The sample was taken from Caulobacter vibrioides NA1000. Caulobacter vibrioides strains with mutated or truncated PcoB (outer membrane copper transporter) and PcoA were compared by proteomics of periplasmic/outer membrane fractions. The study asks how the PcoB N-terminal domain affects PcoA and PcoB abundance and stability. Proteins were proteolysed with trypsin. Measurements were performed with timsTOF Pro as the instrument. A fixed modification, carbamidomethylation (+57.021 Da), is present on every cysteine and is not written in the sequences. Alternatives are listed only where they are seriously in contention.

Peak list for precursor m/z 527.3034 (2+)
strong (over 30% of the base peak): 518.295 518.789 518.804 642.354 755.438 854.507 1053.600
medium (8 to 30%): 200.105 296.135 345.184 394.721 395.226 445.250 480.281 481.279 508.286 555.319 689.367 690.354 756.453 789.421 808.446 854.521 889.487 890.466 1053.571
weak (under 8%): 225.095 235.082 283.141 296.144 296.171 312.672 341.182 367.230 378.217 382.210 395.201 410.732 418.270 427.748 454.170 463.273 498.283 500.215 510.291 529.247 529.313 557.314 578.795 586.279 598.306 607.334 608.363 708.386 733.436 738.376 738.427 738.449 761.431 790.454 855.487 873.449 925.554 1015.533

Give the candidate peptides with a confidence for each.
QAVISHAVTK
P(correct): 0.99

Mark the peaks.
b2 at 200.105; int SH at 225.095; int SHA at 296.135; y6-H2O²⁺ at 312.672; b7-H2O²⁺ at 345.184; y7²⁺ at 378.217; b8-H2O²⁺ at 394.721; int SHAV at 395.201; b4-NH3 at 395.226; y4 at 418.270; b9-H2O²⁺ at 445.250; y9²⁺ at 463.273; b5-H2O at 481.279; precursor-H2O²⁺ at 518.295; precursor-NH3²⁺ at 518.789; y5 at 555.319; y6 at 642.354; b7-H2O at 689.367; b7-NH3 at 690.354; y7-NH3 at 738.427; y7 at 755.438; b8-NH3 at 789.421; y8 at 854.507; b9-H2O at 889.487; b9-NH3 at 890.466; y9 at 925.554; precursor at 1053.600

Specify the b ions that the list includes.
b2.

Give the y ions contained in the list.
y4, y5, y6, y7, y8 and y9.